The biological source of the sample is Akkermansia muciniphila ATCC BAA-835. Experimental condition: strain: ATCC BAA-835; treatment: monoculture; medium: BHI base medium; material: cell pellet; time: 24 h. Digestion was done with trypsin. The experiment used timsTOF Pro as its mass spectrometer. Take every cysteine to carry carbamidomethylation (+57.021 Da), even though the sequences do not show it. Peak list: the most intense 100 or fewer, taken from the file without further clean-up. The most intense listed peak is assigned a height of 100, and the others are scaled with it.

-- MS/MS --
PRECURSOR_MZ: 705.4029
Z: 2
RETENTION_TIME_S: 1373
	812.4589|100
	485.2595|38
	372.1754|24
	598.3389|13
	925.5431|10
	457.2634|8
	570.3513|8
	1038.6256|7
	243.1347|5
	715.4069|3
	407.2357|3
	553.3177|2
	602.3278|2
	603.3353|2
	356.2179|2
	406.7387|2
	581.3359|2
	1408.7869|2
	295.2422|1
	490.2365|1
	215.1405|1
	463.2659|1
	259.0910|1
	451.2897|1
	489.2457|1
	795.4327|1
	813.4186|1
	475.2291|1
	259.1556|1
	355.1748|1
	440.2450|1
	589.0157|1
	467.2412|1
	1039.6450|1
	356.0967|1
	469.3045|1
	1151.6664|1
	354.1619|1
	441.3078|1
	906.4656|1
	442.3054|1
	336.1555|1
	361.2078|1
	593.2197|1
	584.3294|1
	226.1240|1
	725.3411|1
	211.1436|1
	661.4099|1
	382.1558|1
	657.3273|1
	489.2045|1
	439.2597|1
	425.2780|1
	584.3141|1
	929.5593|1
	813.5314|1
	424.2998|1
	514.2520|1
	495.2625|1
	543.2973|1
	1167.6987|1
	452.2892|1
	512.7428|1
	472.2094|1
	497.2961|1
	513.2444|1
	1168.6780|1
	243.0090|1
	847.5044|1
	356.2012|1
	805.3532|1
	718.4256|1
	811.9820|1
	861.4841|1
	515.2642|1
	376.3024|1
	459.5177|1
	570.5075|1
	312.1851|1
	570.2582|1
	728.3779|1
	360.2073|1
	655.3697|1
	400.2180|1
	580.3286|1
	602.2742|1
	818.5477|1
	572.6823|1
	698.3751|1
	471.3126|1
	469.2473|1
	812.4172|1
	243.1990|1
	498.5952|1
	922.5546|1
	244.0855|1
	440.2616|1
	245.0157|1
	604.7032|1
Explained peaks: 812.46: y7; 485.26: b4; 372.18: b3; 598.34: b5; 925.54: y8; 457.26: a4; 570.35: a5; 1038.63: y9; 243.13: b2; 715.41: y6; 602.33: y5; 356.22: int(ELI); 406.74: y7 2+; 215.14: a2; 259.09: int(EE); 489.25: y4; 795.43: y7-NH3; 354.16: b3-H2O; 211.14: int(IP); 584.31: y5-H2O; 472.21: y4-NH3; 580.33: b5-H2O; 698.38: y6-NH3
Peptide matches:
- LEELIPLIENAR (prob. 0.99)
Calculated monoisotopic mass: 1408.7926 Da
Precursor mass error: -0.9 ppm
Matched intensity: 81%
Bond coverage: 7 of 11
Neutral mass: 1408.791 Da
Residues whose order the peaks leave open: L1-E2, E9-R12